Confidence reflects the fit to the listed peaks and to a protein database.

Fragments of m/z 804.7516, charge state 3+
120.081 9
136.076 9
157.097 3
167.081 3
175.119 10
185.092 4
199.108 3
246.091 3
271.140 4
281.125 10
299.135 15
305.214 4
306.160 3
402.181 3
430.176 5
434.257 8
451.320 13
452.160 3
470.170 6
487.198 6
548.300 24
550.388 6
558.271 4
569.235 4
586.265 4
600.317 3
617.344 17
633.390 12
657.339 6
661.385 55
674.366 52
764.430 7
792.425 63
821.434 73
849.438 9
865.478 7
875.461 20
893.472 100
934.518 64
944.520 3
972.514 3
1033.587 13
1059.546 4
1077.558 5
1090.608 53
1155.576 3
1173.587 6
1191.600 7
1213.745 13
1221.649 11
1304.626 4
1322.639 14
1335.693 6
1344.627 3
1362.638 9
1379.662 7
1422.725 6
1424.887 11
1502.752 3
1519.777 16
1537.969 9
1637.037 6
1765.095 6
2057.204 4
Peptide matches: {"[TMTpro]-ENLMTPSNMGVIFGPTLMR": 0.99}
Formula: C99[13C]7H175N25[15N]2O30S3
Calculated monoisotopic mass: 2411.2336 Da
Share of listed intensity explained: 87%
Cleavages seen: 16 of 18
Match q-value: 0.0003
From protein: Oligophrenin-1 (Ophn1, P0CAX5)
Location: 516-534
Organism: Rattus norvegicus
Observed mass: 2411.233 Da
Fragment ions:
120.081 9 F immonium
136.076 9 ?
157.097 3 GV internal
167.081 3 PS-H2O internal
175.119 10 y1
185.092 4 PS internal
199.108 3 TP internal
246.091 3 NM internal
271.140 4 ?
281.125 10 PSN-H2O internal
299.135 15 PSN internal
305.214 4 intact tag
306.160 3 y2
402.181 3 NMGV internal
430.176 5 PSNM internal
434.257 8 b1
451.320 13 ?
452.160 3 ?
470.170 6 ?
487.198 6 PSNMG internal
548.300 24 b2
550.388 6 ?
558.271 4 ?
569.235 4 ?
586.265 4 PSNMGV internal
600.317 3 y5-NH3
617.344 17 y5
633.390 12 a3
657.339 6 y6-NH3
661.385 55 b3
674.366 52 y6
764.430 7 a4
792.425 63 b4
821.434 73 y7
849.438 9 ?
865.478 7 a5
875.461 20 b5-H2O
893.472 100 b5
934.518 64 y8
944.520 3 ?
972.514 3 b6-H2O
1033.587 13 y9
1059.546 4 b7-H2O
1077.558 5 b7
1090.608 53 y10
1155.576 3 ?
1173.587 6 b8-H2O
1191.600 7 b8
1213.745 13 ?
1221.649 11 y11
1304.626 4 b9-H2O
1322.639 14 b9
1335.693 6 y12
1344.627 3 ?
1362.638 9 b10-NH3
1379.662 7 b10
1422.725 6 y13
1424.887 11 ?
1502.752 3 y14-NH3
1519.777 16 y14
1537.969 9 ?
1637.037 6 ?
1765.095 6 ?
2057.204 4 ?

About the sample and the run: organism=Rattus norvegicus. Conditions of this sample: material: hippocampus; time: aged (70 weeks old at start); tmt mix: ethanol gavage and water gavage rats; fraction: 15. For digestion, trypsin was used. For these measurements the instrument was Q Exactive HF.